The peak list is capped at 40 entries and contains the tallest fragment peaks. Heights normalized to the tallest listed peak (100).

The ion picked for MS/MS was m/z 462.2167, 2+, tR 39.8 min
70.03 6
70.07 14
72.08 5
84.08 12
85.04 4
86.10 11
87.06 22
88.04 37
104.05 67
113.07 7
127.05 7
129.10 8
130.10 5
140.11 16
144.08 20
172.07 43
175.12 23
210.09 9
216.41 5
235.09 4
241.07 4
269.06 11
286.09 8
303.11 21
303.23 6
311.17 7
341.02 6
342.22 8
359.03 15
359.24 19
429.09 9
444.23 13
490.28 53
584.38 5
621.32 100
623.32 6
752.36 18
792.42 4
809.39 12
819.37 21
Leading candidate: NGMMMK[Propionyl]R
Confidence in the match: 90%
Other contenders: none found
Formula: C36H66N12O10S3; Share of listed intensity explained: 62%; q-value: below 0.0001; From protein: Endoplasmic reticulum resident protein 44 (ERP44, Q9BS26); Protein positions: 115-121; Species: Homo sapiens; Neutral mass: 922.419 Da
Annotated peaks: 87.06 a_1; 104.05 M immonium; 144.08 a_2; 172.07 b_2; 175.12 y_1; 286.09 b_3-NH3; 303.11 b_3; 311.17 y_4++; 342.22 y_2-NH3; 359.24 y_2; 490.28 y_3; 621.32 y_4; 752.36 y_5; 809.39 y_6

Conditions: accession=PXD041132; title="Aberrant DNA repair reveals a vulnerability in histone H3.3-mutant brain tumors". Sample source (organism): Homo sapiens. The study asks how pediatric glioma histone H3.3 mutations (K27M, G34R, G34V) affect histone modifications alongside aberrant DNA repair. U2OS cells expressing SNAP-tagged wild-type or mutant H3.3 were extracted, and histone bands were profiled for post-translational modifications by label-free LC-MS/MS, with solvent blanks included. The sample: strain: U2OS; material: cells (histone gel bands from total extract). Digestion of the proteins employed trypsin. Fragment spectra were generated by HCD and measured on Q Exactive HF.